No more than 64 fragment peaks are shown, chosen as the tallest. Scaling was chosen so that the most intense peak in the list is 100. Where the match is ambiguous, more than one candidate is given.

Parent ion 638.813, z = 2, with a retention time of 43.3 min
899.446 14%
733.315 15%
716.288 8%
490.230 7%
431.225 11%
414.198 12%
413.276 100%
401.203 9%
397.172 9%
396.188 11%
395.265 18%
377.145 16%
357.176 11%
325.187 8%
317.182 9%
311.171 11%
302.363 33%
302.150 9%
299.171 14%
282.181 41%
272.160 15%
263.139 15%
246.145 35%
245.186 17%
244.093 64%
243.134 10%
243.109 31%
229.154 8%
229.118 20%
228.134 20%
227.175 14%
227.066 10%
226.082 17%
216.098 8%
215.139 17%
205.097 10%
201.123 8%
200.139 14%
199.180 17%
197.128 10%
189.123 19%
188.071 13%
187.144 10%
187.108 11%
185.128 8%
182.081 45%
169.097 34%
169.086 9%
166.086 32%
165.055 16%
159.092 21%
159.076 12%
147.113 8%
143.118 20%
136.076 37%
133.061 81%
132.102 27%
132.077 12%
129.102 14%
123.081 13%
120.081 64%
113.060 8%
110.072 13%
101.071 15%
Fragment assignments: 132.10 y1, 189.12 y2, 317.18 y3, 431.23 y4, 244.09 b2, 357.18 b3, 733.32 b6, 299.17 y3-H2O, 414.20 y4-NH3, 226.08 b2-H2O, 227.07 b2-NH3, 716.29 b6-NH3, 216.10 a2, 377.15 internal NDF, 490.23 internal INDF, 101.07 imm Q, 120.08 imm F
Best candidate: DQINDFINQGL, probability 0.99
Mods: none | Bonds covered: 7 of 10 | Protein match: Phosphate acyltransferase (plsX, Q5ZVP8) | Protein positions: 330-340 | Organism: Legionella pneumophila | Precursor neutral mass: 1275.611 Da | Termini: one end was not made by the enzyme

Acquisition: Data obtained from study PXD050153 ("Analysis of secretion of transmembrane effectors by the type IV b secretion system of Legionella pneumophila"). The sample derives from Legionella pneumophila. Cleaved with trypsin. Acquired on Q Exactive with HCD.